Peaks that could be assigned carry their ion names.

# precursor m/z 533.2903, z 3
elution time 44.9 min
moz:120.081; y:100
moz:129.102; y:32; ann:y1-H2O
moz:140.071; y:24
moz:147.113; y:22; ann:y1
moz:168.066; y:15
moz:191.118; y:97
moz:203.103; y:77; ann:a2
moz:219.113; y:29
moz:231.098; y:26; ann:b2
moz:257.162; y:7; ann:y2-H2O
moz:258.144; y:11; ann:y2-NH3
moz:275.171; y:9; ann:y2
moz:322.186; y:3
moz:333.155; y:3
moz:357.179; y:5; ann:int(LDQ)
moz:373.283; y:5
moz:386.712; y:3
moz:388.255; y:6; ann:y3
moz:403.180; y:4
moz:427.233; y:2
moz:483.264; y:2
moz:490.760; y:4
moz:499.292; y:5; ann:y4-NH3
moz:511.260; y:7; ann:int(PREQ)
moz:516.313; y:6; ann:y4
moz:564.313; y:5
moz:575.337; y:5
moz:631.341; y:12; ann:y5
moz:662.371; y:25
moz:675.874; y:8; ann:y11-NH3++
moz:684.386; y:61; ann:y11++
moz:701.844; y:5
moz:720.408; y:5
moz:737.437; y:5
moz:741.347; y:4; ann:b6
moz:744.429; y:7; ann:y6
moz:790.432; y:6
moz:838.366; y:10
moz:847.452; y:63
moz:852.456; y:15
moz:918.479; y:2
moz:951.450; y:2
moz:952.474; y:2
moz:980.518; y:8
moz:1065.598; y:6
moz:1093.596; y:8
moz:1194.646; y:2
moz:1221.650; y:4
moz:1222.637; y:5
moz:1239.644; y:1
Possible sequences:
  TEPREQLLDQLQK, probability 99%
Mods: none | Error: +1.2 ppm | Explained intensity: 39% | Species: Mus musculus | Neutral mass: 1596.849 Da

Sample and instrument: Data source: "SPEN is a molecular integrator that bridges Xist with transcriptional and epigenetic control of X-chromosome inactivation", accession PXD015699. The material is from Mus musculus. Peptides were generated by digestion with trypsin. The mass spectrometer used was Q Exactive HF-X, with HCD as the fragmentation method.